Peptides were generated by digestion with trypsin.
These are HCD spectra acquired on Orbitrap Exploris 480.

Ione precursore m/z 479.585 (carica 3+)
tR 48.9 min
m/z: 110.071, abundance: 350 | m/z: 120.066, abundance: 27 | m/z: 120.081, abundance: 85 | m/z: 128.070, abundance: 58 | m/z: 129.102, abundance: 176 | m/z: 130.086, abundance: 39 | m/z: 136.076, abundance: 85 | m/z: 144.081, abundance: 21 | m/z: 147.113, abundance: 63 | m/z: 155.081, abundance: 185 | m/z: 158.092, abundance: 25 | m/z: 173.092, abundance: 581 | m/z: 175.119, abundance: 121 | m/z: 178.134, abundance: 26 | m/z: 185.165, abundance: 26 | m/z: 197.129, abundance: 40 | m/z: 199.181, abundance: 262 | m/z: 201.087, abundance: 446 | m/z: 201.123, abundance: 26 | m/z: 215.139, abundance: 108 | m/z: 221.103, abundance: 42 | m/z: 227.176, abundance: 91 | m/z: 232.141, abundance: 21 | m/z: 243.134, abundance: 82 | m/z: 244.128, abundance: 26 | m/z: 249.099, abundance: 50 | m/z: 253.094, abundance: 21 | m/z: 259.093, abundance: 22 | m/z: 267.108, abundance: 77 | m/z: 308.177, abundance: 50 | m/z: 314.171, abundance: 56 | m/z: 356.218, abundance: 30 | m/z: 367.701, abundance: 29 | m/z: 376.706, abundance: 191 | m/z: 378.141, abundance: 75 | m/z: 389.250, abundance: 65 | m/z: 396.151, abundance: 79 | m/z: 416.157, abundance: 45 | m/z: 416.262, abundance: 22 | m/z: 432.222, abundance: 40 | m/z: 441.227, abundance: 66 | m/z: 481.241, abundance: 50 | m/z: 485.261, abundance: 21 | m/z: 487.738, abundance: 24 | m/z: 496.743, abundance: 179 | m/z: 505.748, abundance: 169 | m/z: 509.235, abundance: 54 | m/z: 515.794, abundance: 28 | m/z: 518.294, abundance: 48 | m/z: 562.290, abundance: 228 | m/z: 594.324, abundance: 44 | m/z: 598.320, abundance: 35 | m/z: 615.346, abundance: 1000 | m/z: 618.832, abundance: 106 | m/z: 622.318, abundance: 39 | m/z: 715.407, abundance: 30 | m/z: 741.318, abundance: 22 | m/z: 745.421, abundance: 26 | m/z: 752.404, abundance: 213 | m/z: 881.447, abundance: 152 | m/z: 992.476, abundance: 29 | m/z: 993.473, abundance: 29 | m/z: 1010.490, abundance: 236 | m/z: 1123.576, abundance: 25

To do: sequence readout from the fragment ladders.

The neutral mass of the precursor (m/z 479.585, 3+) is 1435.733 Da.

y ions in order from the C-terminus, measured from water plus a proton (19.018):
y1 175.119: +156.101 = R
y3 389.250: +214.131 = a gap that could be L/I + T
y4 518.294: +129.044 = E
y5 615.346: +97.052 = P
y6 752.404: +137.058 = H
y7 881.447: +129.043 = E
y8 1010.490: +129.043 = E
y9 1123.576: +113.086 = L/I
Subtract the last y ion from the whole peptide (MH+): 313.16 = an unassigned stretch

The b-ion series, read from the N-terminus, with a start of 1.007 (one proton):
b2 201.087: +200.080 = a gap that could be A + E
b3 314.171: +113.084 = L/I

These steps get as far as [200.080 Da]LLEEHPE[214.131 Da]R, leaving the gaps open. Leu and Ile weigh the same, so both are written L.

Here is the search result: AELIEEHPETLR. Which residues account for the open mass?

Gap 200.080 -> AE (200.080)
Gap 214.131 -> TL (214.132)
Total: 1435.731 Da calculated, 1435.733 Da from the precursor.

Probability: 0.99
Fragment assignments: 110.071: H immonium | 158.092: y1-NH3 | 173.092: a2 | 175.119: y1 | 197.129: TL-H2O internal | 199.181: LI-CO internal | 201.087: b2 | 215.139: TL internal | 227.176: LI internal | 243.134: EL internal | 249.099: EH-H2O internal | 259.093: EE internal | 267.108: EH internal | 308.177: y5^2 | 314.171: b3 | 356.218: ELI internal | 367.701: y6-H2O^2 | 376.706: y6^2 | 378.141: EEH-H2O internal | 389.250: y3 | 396.151: EEH internal | 432.222: y7-H2O^2 | 441.227: y7^2 | 485.261: ELIE internal | 496.743: y8-H2O^2 | 505.748: y8^2 | 509.235: IEEH internal | 518.294: y4 | 562.290: y9^2 | 598.320: y5-NH3 | 615.346: y5 | 618.832: y10^2 | 752.404: y6 | 881.447: y7 | 992.476: y8-H2O | 993.473: y8-H2O iso1 | 1010.490: y8 | 1123.576: y9